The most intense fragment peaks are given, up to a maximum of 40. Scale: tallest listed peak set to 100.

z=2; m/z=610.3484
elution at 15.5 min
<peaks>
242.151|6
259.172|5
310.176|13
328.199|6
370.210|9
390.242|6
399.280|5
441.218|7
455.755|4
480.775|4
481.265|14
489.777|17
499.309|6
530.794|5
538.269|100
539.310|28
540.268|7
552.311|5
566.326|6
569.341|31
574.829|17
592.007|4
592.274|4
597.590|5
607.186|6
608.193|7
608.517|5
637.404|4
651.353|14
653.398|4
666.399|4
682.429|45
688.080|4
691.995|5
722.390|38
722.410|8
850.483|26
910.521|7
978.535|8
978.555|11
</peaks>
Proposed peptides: {"AAVQKAIPMYK": "almost certain"}
Modified residues: none; Elemental formula: C56H94N14O14S; Theoretical neutral mass: 1218.6795 Da; Precursor mass error: +2.3 ppm; Intensity explained: 78%; Backbone bonds with an ion: 9 of 10; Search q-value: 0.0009; Protein: V-type proton ATPase subunit E 1 (Atp6v1e1, P50518); Location: 146-156; Organism: Mus musculus
Explained peaks: 310.176 [y2] | 441.218 [y3] | 538.269 [y4] | 651.353 [y5] | 722.390 [y6] | 850.483 [y7] | 978.535 [y8] | 489.777 [y8^2] | 539.310 [y9^2] | 574.829 [y10^2] | 242.151 [b3] | 370.210 [b4] | 569.341 [b6] | 682.429 [b7] | 390.242 [b8^2] | 910.521 [b9] | 481.265 [y8-17^2] | 530.794 [y9-17^2] | 552.311 [b6-17] | 328.199 [internal QKA]

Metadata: Sample from Mus musculus. The sample: material: kidney; extract: endogenous peptide extract. Sample preparation did not include digestion with a protease. Spectrometer: timsTOF HT.